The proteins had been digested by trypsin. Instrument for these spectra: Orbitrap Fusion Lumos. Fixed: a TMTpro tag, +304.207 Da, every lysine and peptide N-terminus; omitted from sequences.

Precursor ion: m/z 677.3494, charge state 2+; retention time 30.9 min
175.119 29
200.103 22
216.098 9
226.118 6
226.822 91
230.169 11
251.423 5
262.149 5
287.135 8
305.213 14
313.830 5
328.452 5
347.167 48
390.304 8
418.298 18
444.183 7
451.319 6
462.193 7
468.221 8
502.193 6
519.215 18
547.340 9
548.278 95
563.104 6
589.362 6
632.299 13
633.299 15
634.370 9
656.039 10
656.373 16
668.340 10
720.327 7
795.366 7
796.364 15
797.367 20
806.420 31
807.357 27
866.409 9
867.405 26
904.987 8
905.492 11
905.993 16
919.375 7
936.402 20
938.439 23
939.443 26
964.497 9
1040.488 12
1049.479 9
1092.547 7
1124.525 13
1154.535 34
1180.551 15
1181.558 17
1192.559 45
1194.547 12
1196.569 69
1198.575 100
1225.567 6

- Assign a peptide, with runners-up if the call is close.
  IESGDSAQSR (0.99)

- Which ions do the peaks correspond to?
  548.28 is y5 | 806.42 is b5 | 175.12 is y1 | 807.36 is y8 | 936.40 is y9 | 418.30 is b1 | 305.21 is tag ion | 668.34 is prec-H2O++ | 634.37 is b3 | 547.34 is b2 | 964.50 is b7 | 287.14 is internal SAQ | 390.30 is a1 | 919.38 is y9-NH3 | 720.33 is y7 | 1092.55 is b8 | 262.15 is y2

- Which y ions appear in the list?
  y1, y2, y5, y7, y8 and y9.

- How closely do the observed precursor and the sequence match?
  By calculation the m/z is 677.3501, which means an error of -1.0 ppm.